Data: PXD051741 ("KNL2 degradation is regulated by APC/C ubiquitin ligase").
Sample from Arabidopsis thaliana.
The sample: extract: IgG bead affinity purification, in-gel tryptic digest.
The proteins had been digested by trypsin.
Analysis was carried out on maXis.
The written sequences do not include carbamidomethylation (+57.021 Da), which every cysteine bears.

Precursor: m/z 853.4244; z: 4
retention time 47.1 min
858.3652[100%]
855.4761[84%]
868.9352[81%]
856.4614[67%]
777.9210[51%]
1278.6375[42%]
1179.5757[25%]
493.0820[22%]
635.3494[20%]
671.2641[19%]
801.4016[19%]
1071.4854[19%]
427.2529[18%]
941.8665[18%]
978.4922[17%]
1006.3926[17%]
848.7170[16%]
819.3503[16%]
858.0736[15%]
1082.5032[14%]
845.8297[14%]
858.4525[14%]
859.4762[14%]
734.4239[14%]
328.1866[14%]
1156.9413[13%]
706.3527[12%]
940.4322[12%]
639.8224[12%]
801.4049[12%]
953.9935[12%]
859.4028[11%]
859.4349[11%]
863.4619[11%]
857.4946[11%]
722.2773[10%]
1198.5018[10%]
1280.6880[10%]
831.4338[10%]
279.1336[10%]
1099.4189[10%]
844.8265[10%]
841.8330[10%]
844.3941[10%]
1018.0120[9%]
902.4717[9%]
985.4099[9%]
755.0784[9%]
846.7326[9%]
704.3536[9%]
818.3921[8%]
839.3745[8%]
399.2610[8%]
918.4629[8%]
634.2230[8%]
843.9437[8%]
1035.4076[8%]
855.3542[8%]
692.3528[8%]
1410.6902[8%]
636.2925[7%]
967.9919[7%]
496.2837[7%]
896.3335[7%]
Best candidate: FIDEGTVVHGNQIPVNNVQAPVNTYQDTAAAK
Confidence in the match: low, 60%
Alternatives: other (low, 40%)
Precursor neutral mass: 3409.668 Da
Peak annotations: 1278.6375 y12, 1082.5032 y10, 639.8224 y12^2+, 704.3536 y7, 1410.6902 b13